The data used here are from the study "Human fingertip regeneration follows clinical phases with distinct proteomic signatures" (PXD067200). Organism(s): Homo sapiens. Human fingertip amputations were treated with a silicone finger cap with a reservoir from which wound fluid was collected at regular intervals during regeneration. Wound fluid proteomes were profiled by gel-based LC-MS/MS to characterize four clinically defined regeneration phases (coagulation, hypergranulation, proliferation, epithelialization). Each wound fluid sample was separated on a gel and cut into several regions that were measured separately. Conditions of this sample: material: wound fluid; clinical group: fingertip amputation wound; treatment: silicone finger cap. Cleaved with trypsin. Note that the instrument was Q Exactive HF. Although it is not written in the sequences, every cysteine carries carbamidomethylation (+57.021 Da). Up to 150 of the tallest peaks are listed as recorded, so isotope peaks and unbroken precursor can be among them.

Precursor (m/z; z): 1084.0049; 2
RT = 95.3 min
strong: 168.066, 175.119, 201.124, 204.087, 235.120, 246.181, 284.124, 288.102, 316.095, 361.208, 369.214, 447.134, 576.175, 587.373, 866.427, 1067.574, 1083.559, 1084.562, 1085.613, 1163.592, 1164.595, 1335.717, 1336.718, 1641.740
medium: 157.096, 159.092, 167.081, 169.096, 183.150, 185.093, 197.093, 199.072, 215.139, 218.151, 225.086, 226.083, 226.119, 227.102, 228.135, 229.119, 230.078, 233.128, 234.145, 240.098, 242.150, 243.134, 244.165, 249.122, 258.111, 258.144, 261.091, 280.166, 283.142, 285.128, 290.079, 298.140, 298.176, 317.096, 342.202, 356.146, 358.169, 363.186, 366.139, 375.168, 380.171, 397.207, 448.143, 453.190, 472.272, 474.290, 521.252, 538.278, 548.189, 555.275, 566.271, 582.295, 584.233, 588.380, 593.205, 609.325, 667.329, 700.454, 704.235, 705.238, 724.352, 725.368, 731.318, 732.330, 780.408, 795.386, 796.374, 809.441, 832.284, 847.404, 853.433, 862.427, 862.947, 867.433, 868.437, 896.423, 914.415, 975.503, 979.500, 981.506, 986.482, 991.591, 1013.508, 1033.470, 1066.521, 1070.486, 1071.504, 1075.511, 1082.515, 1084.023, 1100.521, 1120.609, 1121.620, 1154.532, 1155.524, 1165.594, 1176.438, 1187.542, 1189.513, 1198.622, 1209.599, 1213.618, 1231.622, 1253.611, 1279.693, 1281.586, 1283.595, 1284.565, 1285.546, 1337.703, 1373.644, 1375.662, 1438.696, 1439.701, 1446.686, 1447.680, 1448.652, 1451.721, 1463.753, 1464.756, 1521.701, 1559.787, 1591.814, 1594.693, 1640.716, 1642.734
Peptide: [Delta:H(2)C(2)]-CEMEQQSQEYQILLDVK [fairly confident]
PTMs: an acetaldehyde adduct on the N-terminus | Mass error: -0.9 ppm | Intensity explained: 23% | Source protein: Keratin, type I cytoskeletal 16 (KRT16, P08779) | Observed mass: 2165.995 Da
Fragment ions: b2 = 316.10, b4 = 576.18, y5 = 587.37, b3 = 447.13, y2 = 246.18, y11 = 1335.72, y3 = 361.21, y11 isotope = 1336.72, a2 = 288.10, b5 = 704.24, y4 = 474.29, y9 = 1120.61, y12 = 1463.75, y6 = 700.45, b9 = 1176.44, y8 = 991.59, int. LLD = 342.20, y13 = 1591.81, y12 isotope = 1464.76, b6 = 832.28, precursor-NH3++ = 1075.51, y5 isotope = 588.38, y9 isotope = 1121.62, b5 isotope = 705.24, b2 isotope = 317.10